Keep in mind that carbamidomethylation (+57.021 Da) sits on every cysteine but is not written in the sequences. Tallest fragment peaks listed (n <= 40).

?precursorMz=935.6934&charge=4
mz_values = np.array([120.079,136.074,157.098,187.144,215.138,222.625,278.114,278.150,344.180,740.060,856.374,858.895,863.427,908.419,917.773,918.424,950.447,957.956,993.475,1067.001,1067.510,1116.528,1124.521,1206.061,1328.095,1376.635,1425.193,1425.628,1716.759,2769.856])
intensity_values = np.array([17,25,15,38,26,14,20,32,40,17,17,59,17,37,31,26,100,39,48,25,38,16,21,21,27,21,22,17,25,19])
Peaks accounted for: 858.90 y13++ | 993.48 y16++ | 344.18 b3+ | 957.96 y15++ | 187.14 a2+ | 1067.51 y17++ isotope | 908.42 y14++ | 278.15 y2+ | 917.77 y22+++ | 215.14 b2+ | 1067.00 y17++ | 1716.76 y13+ | 136.07 Imm-Y | 278.11 internal YN | 120.08 Imm-F | 1116.53 b28+++
Top candidate: TLEWSTSSPPPFYNFAVVPQIHDRDEFWDMK [90%]
Modified residues: none | Chemical formula: C174H243N41O50S | Error: -0.2 ppm | Explained intensity: 59% | Cleavages seen: 10 of 30 | Precursor neutral mass: 3738.744 Da | Order not fixed by the main ion series: T1-L2, W4-P9, P10-N14, P19-W28, M30-K31

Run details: Peptides were produced with trypsin as the protease. Precursors were fragmented using HCD; instrument: Orbitrap Exploris 480.